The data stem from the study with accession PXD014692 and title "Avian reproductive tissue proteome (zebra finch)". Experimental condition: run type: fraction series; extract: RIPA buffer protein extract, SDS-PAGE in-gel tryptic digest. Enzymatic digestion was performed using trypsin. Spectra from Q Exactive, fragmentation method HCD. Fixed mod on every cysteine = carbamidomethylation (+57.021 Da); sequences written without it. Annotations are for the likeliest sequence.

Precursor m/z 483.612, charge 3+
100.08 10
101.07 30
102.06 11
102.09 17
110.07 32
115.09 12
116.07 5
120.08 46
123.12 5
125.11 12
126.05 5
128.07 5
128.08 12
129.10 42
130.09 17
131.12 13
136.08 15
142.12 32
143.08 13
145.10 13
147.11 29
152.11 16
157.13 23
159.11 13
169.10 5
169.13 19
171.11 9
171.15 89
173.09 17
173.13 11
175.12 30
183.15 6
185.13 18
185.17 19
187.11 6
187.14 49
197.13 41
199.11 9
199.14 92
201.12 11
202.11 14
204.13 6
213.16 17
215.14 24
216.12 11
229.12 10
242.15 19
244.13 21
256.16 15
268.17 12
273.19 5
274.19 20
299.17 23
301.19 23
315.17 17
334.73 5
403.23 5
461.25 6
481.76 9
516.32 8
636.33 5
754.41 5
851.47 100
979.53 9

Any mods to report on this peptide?
Modifications to report: none.

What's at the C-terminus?
The residue is arginine (R).

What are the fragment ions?
101.07 -> Imm-Q, 102.06 -> Imm-E, 110.07 -> Imm-H, 175.12 -> y(1), 187.14 -> a(2), 197.13 -> b(2)-H2O, 215.14 -> b(2), 244.13 -> int TAA, 256.16 -> int AAL, 268.17 -> b(3)-H2O, 274.19 -> y(2), 403.23 -> y(3), 481.76 -> y(8)-NH3++, 516.32 -> y(4), 636.33 -> y(5)-NH3, 754.41 -> y(6), 851.47 -> y(7), 979.53 -> y(8)

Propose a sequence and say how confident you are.
  LTAALQPTHLEVR [almost certain, 99%]

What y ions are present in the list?
y1, y2, y3, y4, y6, y7 and y8.

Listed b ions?
b2.

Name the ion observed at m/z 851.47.
The ion y(7) gives the peak at m/z 851.47; it corresponds to the last 7 residues (PTHLEVR), charge 1+.